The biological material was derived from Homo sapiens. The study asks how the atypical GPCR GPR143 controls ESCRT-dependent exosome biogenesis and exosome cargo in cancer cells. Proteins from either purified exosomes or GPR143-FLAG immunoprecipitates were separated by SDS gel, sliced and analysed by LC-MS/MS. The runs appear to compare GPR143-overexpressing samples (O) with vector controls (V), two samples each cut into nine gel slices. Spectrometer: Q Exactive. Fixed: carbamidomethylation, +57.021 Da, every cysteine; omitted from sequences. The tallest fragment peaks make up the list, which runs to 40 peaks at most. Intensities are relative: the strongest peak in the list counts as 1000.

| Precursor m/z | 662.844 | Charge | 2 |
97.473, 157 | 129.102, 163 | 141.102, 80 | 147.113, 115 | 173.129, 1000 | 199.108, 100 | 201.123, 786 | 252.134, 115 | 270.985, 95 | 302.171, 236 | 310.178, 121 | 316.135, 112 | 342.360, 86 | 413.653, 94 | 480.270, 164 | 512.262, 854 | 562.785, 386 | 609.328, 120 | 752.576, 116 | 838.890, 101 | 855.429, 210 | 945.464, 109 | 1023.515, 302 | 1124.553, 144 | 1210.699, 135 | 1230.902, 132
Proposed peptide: TVTPAM(+15.99)VEGIYK
Reliability: 99%
Other candidates: none
Modified residues: oxidation on M6; Chemical formula: C59H97N13O19S; Theoretical neutral mass: 1323.6744 Da; Explained intensity: 80%; Observed mass: 1323.673 Da; Stretches of unproven order: T1-V2, P4-A5, M6-V7, E8-I10
Identified fragments:
97.473, 157 ? | 129.102, 163 y1-H2O | 141.102, 80 ? | 147.113, 115 y1 | 173.129, 1000 a2 | 199.108, 100 TP internal | 201.123, 786 b2 | 252.134, 115 ? | 270.985, 95 ? | 302.171, 236 b3 | 310.178, 121 y2 | 316.135, 112 PAM(+15.99) internal | 342.360, 86 ? | 413.653, 94 ? | 480.270, 164 y9-CH4SO^2 | 512.262, 854 y9^2 | 562.785, 386 y10^2 | 609.328, 120 y5 | 752.576, 116 ? | 838.890, 101 ? | 855.429, 210 y7 | 945.464, 109 ? | 1023.515, 302 y9 | 1124.553, 144 y10 | 1210.699, 135 ? | 1230.902, 132 ?